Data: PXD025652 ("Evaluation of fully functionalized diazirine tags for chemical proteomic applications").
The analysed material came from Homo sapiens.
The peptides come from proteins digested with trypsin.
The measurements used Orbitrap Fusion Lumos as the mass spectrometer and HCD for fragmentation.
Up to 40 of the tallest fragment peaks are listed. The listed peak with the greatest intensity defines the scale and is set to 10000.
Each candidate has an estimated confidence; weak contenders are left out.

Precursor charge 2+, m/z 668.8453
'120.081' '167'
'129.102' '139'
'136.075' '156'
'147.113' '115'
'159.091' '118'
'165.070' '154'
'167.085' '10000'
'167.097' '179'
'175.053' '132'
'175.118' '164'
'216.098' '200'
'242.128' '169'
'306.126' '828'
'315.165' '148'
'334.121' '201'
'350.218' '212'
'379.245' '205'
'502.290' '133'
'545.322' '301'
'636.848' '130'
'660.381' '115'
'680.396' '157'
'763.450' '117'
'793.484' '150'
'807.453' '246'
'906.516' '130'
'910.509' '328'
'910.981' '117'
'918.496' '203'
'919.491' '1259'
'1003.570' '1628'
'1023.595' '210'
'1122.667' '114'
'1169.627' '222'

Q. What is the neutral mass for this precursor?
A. It comes to 1335.676 Da, via (m/z − 1.00728) × 2.

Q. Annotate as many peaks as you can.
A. 175.118 y1+ +R; 660.381 y5+; 807.453 y6+ +F; 906.516 y7+ +V; 1003.570 y8+ +P; 502.290 y8++; 334.121 b2+ +M(ox)W; 306.126 a2+; 636.848 precursor-CH4SO++; 120.081 imm. F; 159.091 imm. W

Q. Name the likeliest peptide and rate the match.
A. {"M(ox)WPVFWTVVR": "very high, 99%"}

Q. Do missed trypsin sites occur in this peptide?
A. None.

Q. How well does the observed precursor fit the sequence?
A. The computed m/z is 668.8472; the error is therefore -2.8 ppm.

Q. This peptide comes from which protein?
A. Small integral membrane protein 12 (SMIM12, Q96EX1), residues 1 to 10.